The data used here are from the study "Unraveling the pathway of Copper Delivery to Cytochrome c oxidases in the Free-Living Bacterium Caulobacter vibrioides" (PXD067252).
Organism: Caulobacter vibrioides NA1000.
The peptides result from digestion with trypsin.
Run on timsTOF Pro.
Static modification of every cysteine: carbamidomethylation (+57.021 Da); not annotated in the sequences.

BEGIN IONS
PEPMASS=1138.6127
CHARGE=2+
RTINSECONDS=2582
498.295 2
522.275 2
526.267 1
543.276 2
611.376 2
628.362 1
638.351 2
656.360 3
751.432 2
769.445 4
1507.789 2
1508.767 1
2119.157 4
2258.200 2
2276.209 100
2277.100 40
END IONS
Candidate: SAPSSLILPGLMTPSGGYKPFR
Posterior probability: 60%
Runners-up: -
Precursor neutral mass: 2275.211 Da
Labelled peaks:
- 543.276: b6
- 638.351: b7-H2O
- 656.360: b7
- 751.432: b8-H2O
- 769.445: b8
- 1507.789: y14
- 2276.209: precursor